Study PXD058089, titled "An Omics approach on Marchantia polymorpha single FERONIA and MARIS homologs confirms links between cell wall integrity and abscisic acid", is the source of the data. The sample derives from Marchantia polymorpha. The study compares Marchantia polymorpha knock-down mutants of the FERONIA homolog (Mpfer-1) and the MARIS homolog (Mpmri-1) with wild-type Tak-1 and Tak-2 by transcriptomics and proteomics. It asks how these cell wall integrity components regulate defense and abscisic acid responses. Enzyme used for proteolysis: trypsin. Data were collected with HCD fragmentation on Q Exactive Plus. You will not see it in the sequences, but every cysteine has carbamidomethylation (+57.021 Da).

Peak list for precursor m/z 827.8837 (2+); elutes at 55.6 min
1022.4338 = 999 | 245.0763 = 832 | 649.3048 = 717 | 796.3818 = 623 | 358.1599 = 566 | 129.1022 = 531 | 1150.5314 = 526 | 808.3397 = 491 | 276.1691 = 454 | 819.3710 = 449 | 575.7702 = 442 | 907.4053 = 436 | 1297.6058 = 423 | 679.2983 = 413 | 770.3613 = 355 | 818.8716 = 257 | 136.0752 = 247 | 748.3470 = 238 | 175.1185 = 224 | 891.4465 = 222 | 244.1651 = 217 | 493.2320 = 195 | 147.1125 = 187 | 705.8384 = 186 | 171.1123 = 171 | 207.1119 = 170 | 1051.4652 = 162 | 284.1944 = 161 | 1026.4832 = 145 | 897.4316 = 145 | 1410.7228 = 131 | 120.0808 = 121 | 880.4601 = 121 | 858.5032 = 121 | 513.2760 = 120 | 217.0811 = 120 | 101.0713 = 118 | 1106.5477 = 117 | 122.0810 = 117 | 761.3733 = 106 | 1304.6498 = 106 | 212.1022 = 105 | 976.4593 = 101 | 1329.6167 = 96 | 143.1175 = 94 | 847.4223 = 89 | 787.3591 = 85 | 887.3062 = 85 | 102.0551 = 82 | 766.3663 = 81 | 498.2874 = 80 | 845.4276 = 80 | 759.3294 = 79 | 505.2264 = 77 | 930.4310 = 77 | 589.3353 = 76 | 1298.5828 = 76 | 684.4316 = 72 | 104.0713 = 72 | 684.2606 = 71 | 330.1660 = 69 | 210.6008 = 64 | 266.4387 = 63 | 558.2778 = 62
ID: DEIFKDVEGEGSSSR
Est. probability: 99%
PTMs: none
Chemical formula: C68H107N19O29
Calculated mass: 1653.7482 Da
Mass error: +2.8 ppm
Matched intensity: 63%
Bond coverage: 10 of 14
Observed mass: 1653.753 Da
Peak identities:
1022.4338 = 999 y10 | 245.0763 = 832 b2 | 649.3048 = 717 y12++ | 796.3818 = 623 ? | 358.1599 = 566 b3 | 129.1022 = 531 ? | 1150.5314 = 526 y11 | 808.3397 = 491 y8 | 276.1691 = 454 FK internal | 819.3710 = 449 precursor-NH3++ | 575.7702 = 442 y11++ | 907.4053 = 436 y9 | 1297.6058 = 423 y12 | 679.2983 = 413 y7 | 770.3613 = 355 y14++ | 818.8716 = 257 precursor-H2O++ | 136.0752 = 247 ? | 748.3470 = 238 b6 | 175.1185 = 224 y1 | 891.4465 = 222 ? | 244.1651 = 217 ? | 493.2320 = 195 y5 | 147.1125 = 187 ? | 705.8384 = 186 y13++ | 171.1123 = 171 ? | 207.1119 = 170 ? | 1051.4652 = 162 ? | 284.1944 = 161 ? | 1026.4832 = 145 ? | 897.4316 = 145 ? | 1410.7228 = 131 ? | 120.0808 = 121 immonium F | 880.4601 = 121 ? | 858.5032 = 121 ? | 513.2760 = 120 ? | 217.0811 = 120 a2 | 101.0713 = 118 ? | 1106.5477 = 117 ? | 122.0810 = 117 ? | 761.3733 = 106 y14-H2O++ | 1304.6498 = 106 ? | 212.1022 = 105 ? | 976.4593 = 101 b8 | 1329.6167 = 96 ? | 143.1175 = 94 ? | 847.4223 = 89 b7 | 787.3591 = 85 ? | 887.3062 = 85 ? | 102.0551 = 82 immonium E | 766.3663 = 81 ? | 498.2874 = 80 ? | 845.4276 = 80 ? | 759.3294 = 79 ? | 505.2264 = 77 b4 | 930.4310 = 77 ? | 589.3353 = 76 ? | 1298.5828 = 76 ? | 684.4316 = 72 ? | 104.0713 = 72 ? | 684.2606 = 71 ? | 330.1660 = 69 a3 | 210.6008 = 64 ? | 266.4387 = 63 ? | 558.2778 = 62 ?